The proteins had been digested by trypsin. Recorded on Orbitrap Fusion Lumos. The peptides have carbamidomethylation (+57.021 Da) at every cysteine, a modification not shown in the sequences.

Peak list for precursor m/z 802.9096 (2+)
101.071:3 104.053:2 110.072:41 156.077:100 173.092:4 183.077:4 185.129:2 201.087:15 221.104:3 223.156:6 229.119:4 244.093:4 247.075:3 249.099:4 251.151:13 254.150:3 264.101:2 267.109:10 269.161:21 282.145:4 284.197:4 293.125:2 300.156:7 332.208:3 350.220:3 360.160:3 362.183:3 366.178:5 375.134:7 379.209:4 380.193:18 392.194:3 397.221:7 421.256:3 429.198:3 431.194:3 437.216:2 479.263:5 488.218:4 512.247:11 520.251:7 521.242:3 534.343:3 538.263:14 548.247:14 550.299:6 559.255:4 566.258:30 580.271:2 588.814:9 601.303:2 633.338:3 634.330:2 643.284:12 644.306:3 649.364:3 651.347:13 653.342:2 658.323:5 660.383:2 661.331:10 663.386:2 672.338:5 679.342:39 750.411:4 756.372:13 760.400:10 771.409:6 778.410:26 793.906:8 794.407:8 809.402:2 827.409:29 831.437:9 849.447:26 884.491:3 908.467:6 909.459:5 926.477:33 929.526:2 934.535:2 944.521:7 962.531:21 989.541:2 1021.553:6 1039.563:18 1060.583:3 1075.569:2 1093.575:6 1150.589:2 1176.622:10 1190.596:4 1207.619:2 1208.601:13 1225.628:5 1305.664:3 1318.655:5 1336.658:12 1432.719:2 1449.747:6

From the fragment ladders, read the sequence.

For the precursor at m/z 802.9096 in charge state 2+, the neutral mass is 1603.805 Da.

Reading from the C-terminal end, the y series starts at water plus a proton (19.018):
y1 156.077: +137.059 = H
y2 269.161: +113.084 = L/I
y3 397.221: +128.060 = Q
y4 512.247: +115.026 = D
y5 643.284: +131.037 = M
y6 756.372: +113.088 = L/I
y7 827.409: +71.037 = A
y8 926.477: +99.068 = V
y9 1039.563: +113.086 = L/I
y10 1176.622: +137.059 = H
y11 1305.664: +129.042 = E
The gap from the last y ion to the whole peptide (MH+) is 299.15, which corresponds to a gap, perhaps L/I + W

b ions in order from the N-terminus, measured from a proton (1.007):
b2 201.087: +200.080 = a gap, perhaps A + E
b3 300.156: +99.069 = V
b4 429.198: +129.042 = E
b5 566.258: +137.060 = H
b6 679.342: +113.084 = L/I
b7 778.410: +99.068 = V
b8 849.447: +71.037 = A
b9 962.531: +113.084 = L/I
b10 1093.575: +131.044 = M
b11 1208.601: +115.026 = D
b12 1336.658: +128.057 = Q
b13 1449.747: +113.089 = L/I
From the last b ion up to MH+ less water: 137.05 = H

Combined: [200.080]VEHLVALMDQLH. These steps give only the mass of each gap. L stands for leucine or isoleucine, which have the same mass.

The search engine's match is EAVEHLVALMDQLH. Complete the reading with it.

EA accounts for the 200.080 gap (calc. 200.080).
Calculated mass 1603.803 Da; observed 1603.805 Da.

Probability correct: 0.99
Fragment assignments:
y1 156.077
y2 269.161
y3 397.221
y4 512.247
y5 643.284
y6 756.372
y7 827.409
y8 926.477
y9 1039.563
y10 1176.622
y10 2+ 588.814
y11 1305.664
y11 2+ 653.342
b2 201.087
b3 300.156
b4 429.198
b5 566.258
b6 679.342
b7 778.410
b8 849.447
b9 962.531
b10 1093.575
b11 1208.601
b12 1336.658
b13 1449.747
y2-H2O 251.151
y3-H2O 379.209
y3-NH3 380.193
y7-H2O 809.402
y8-H2O 908.467
y8-NH3 909.459
y9-H2O 1021.553
b2-H2O 183.077
b3-H2O 282.145
b5-H2O 548.247
b6-H2O 661.331
b7-H2O 760.400
b8-H2O 831.437
b9-H2O 944.521
b10-H2O 1075.569
b11-H2O 1190.596
b12-H2O 1318.655
b13-NH3 1432.719
a2 173.092
a5 538.263
a6 651.347
a7 750.411
a9 934.535
precursor-H2O 2+ 793.906
internal AL 185.129
internal VE 229.119
internal DQ 244.093
internal MD 247.075
internal EH-H2O 249.099
internal EH 267.109
internal LVA 284.197
internal HLV 350.220
internal LMD 360.160
internal VEH 366.178
internal MDQ 375.134
internal HLVA 421.256
internal ALMD 431.194
internal AVEH 437.216
internal VEHL 479.263
internal LMDQ 488.218
imm(Q) 101.071
imm(M) 104.053
imm(H) 110.072
precursor-H2O 2+ isotope 794.407